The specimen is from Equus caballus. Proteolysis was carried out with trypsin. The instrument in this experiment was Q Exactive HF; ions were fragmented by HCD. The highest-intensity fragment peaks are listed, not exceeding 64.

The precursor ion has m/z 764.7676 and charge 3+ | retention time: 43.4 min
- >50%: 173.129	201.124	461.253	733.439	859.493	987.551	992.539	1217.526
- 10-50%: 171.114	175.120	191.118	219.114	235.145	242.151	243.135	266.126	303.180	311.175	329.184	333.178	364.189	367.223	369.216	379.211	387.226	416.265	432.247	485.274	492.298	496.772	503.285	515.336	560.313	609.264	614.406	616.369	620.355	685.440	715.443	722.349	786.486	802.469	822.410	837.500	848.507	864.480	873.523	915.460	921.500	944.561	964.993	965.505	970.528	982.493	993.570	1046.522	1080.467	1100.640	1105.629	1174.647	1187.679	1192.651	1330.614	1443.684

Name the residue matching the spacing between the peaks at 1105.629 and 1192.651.
Here the gap is 87.022, a match for serine (S) with its residue mass of 87.032.

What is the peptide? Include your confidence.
{"HQILQLMGALSLQGSVLAVGEK": "high"}

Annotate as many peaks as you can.
int AV (171.114), int LS-CO (173.129), int LS (201.124), int QI (242.151), b2 (266.126), int SLQ-H2O (311.175), int SLQ (329.184), y3 (333.178), b6²⁺ (367.223), b3 (379.211), y4 (432.247), b8²⁺ (461.253), y5-H2O (485.274), b4 (492.298), b9²⁺ (496.772), y5 (503.285), y6 (616.369), b5 (620.355), y7 (715.443), b6 (733.439), y8 (802.469), y9 (859.493), b7 (864.480), b8 (921.500), y10-NH3 (970.528), y10 (987.551), b9 (992.539), y11 (1100.640), b10 (1105.629), b11-H2O (1174.647), y12 (1187.679), b11 (1192.651)

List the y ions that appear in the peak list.
y3, y4, y5, y6, y7, y8, y9, y10, y11 and y12.

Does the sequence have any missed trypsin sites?
No missed cleavages.

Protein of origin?
Pulmonary surfactant-associated protein A (SFTPA1, F7AUX9), residues 133 to 154.

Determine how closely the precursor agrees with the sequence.
The expected m/z is 764.7630, making the error +6.0 ppm.